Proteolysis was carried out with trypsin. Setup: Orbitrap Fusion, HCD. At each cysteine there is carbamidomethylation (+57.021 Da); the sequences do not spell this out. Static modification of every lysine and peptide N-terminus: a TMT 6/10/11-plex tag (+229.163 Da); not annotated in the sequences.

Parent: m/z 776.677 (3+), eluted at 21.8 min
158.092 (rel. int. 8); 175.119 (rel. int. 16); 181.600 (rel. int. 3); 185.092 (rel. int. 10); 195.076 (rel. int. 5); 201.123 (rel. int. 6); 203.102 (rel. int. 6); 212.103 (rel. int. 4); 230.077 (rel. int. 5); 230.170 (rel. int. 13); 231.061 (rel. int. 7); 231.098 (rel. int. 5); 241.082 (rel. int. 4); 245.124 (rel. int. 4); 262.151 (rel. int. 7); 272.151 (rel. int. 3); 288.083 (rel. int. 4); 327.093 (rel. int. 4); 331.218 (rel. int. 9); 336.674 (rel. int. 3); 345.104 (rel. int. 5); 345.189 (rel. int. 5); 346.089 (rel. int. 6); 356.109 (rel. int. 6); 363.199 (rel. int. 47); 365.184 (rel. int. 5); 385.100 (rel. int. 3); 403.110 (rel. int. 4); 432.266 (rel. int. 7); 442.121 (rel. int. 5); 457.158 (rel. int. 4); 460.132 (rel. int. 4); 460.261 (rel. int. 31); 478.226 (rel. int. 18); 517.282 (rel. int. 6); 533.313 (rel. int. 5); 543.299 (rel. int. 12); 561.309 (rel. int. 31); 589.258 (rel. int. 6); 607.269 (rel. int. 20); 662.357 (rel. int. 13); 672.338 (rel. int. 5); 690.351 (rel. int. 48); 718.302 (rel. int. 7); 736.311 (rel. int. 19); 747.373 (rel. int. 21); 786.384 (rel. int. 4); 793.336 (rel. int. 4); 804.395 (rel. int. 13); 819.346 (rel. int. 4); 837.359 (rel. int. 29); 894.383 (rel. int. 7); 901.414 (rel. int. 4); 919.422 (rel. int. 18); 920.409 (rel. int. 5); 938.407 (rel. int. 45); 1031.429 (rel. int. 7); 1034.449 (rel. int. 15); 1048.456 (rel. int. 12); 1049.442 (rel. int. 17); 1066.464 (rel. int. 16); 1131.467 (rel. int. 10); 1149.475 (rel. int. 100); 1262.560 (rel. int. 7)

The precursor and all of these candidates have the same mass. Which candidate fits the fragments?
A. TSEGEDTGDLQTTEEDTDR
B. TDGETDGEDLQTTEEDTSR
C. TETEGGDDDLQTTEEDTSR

Candidate C: TETEGGDDDLQTTEEDTSR. Counting the matched b and y ions gives 2 for A, 13 for B and 19 for C.

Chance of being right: 99%
Ions assigned: {"158.092": "y1-NH3+", "175.119": "y1+", "185.092": "internal-TT-H2O", "203.102": "internal-TT", "230.077": "internal-GGD", "230.170": "whole tag", "231.061": "internal-DD", "231.098": "internal-ET", "245.124": "y2-NH3+", "262.151": "y2+", "288.083": "internal-GDD", "331.218": "b1+", "345.104": "internal-GGDD", "345.189": "y3-H2O+", "346.089": "internal-DDD", "363.199": "y3+", "403.110": "internal-GDDD", "432.266": "a2+", "460.261": "b2+", "478.226": "y4+", "533.313": "a3+", "543.299": "b3-H2O+", "561.309": "b3+", "589.258": "y5-H2O+", "607.269": "y5+", "662.357": "a4+", "672.338": "b4-H2O+", "690.351": "b4+", "718.302": "y6-H2O+", "736.311": "y6+", "747.373": "b5+", "786.384": "b6-H2O+", "804.395": "b6+", "819.346": "y7-H2O+", "837.359": "y7+", "901.414": "b7-H2O+", "919.422": "b7+", "938.407": "y8+", "1034.449": "b8+", "1048.456": "y9-H2O+", "1049.442": "y9-NH3+", "1066.464": "y9+", "1131.467": "b9-H2O+", "1149.475": "b9+", "1262.560": "b10+"}